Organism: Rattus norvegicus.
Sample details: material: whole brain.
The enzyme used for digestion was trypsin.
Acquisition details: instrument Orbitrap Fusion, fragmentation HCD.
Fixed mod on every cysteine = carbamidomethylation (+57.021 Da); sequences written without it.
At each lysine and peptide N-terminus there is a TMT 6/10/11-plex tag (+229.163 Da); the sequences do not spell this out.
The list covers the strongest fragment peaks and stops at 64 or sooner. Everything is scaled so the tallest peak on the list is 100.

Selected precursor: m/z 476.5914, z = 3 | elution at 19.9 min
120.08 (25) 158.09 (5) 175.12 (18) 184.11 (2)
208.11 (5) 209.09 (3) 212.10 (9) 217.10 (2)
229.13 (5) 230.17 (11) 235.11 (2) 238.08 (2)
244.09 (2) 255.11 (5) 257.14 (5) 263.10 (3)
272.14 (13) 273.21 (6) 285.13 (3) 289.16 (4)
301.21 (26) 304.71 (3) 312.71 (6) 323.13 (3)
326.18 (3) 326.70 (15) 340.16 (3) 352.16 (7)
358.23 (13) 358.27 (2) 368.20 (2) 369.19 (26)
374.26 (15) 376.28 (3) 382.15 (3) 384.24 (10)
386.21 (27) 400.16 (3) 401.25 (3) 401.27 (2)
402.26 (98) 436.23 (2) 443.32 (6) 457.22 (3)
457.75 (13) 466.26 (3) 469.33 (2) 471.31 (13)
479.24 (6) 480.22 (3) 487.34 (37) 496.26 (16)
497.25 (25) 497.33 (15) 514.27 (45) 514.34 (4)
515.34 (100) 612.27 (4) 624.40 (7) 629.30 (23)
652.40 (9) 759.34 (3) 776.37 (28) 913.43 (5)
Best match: ATLHFDQPNR
Confidence in the match: confident
Other candidates: none found
Modified residues: only the fixed ones; Elemental formula: C60[13C]4H99N18[15N]O18; Calculated monoisotopic mass: 1426.7520 Da; Share of listed intensity explained: 86%; Protein: RAB11-binding protein RELCH (Relch, A0A8I5ZRA1); Protein's organism: Rattus norvegicus; Measured neutral mass: 1426.752 Da; Stretches of unproven order: none
Peak assignments:
imm F 120.08
y1-NH3+ 158.09
y1+ 175.12
int. PN-CO 184.11
int. PN 212.10
whole tag 230.17
int. FD-CO 235.11
int. DQ 244.09
int. HF-CO 257.14
int. FD 263.10
y2-NH3+ 272.14
a1+ 273.21
int. HF 285.13
y2+ 289.16
b1+ 301.21
b4++ 326.70
int. QPN 340.16
y3-H2O+ 368.20
y3-NH3+ 369.19
a2+ 374.26
b2-H2O+ 384.24
y3+ 386.21
int. HFD 400.16
b2+ 402.26
y7++ 457.22
b6++ 457.75
a3+ 487.34
y4-H2O+ 496.26
y4-NH3+ 497.25
b3-H2O+ 497.33
y4+ 514.27
b3+ 515.34
y5-NH3+ 612.27
a4+ 624.40
y5+ 629.30
b4+ 652.40
y6-NH3+ 759.34
y6+ 776.37
y7+ 913.43